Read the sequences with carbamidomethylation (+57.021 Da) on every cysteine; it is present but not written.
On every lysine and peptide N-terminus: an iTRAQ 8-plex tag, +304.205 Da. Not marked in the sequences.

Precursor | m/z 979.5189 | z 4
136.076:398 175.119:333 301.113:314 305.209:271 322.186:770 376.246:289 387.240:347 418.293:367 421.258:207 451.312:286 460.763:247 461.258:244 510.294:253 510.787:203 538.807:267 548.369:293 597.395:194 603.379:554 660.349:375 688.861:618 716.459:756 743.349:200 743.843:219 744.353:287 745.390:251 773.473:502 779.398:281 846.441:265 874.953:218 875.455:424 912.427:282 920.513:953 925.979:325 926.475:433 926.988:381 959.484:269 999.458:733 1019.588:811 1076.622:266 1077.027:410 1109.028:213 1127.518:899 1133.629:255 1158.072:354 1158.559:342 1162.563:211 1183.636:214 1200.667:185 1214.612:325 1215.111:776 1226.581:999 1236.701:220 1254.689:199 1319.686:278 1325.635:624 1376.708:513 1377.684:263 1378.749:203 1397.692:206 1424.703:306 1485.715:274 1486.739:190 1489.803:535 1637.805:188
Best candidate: AGGILGM[Oxidation]VGGGEGIFNTTLTGPGLVVVQSM[Oxidation]NETVFR
Confidence: 0.99
Modified residues: oxidation on M7 and oxidation on M30; Calculated monoisotopic mass: 3914.0225 Da; Precursor mass error: +6.1 ppm; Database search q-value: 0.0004; Protein: Uncharacterized protein (PHATRDRAFT_45623, B7FYB2); Position in protein: 213-248; Measured neutral mass: 3914.046 Da; Stretches of unproven order: G2-I4, G11-E12, F15-T20, P22-L24, M30-T33
Ion assignments:
175.119 y1
301.113 GGGE internal
322.186 y2
376.246 b1
421.258 y3
603.379 b4
716.459 b5
773.473 b6
846.441 y15++
874.953 y16++
875.455 y16++ iso1
912.427 y7
920.513 b7
999.458 y8
1019.588 b8
1076.622 b9
1127.518 y9
1133.629 b10
1226.581 y10
1319.686 b12
1325.635 y11
1376.708 b13
1424.703 y12
1489.803 b14

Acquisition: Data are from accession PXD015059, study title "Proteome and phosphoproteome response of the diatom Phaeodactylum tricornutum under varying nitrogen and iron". The sample was obtained from Phaeodactylum tricornutum. The sample: material: cells. Digestion: trypsin. Measured on LTQ Orbitrap Velos.